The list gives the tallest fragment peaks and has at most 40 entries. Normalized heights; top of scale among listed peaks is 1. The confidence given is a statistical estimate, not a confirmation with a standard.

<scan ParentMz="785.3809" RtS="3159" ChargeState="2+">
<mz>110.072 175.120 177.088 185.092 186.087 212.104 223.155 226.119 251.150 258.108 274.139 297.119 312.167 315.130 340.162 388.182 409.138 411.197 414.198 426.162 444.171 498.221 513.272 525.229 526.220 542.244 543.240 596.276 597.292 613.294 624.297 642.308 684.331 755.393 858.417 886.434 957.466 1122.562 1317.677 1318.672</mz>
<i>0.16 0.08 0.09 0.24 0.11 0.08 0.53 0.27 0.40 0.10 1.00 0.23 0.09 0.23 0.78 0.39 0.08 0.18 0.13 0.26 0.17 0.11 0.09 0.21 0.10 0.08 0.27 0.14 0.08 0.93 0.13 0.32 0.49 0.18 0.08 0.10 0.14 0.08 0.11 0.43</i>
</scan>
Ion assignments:
y3+	274.139
y6+	613.294
int PQN	340.162
y7+	684.331
y4+	388.182
b6+	642.308
int PQ	226.119
b5+	543.240
b4-H2O+	426.162
int PS	185.092
b3+	315.130
b3-H2O+	297.119
b5-H2O+	525.229
int APQN	411.197
b7+	755.393
b4+	444.171
b9+	957.466
b6-H2O+	624.297
int GQEV	414.198
int GQ	186.087
b8+	886.434
int QE	258.108
y2+	177.088
int NP	212.104
Hits:
1) EGQEVVIMAPQNPSA (near certain)
Elemental formula: C66H108N18O24S | Theoretical neutral mass: 1568.7505 Da | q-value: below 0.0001 | Protein's organism: Paracoccus denitrificans | Precursor neutral mass: 1568.747 Da

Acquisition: This one is from Paracoccus denitrificans SD1. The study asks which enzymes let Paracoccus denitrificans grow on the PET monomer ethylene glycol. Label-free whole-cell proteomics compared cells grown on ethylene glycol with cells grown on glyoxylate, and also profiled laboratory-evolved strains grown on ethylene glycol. Enzyme used for proteolysis: trypsin. Mass spectrometer: Orbitrap Exploris 480. Fragmentation method: HCD.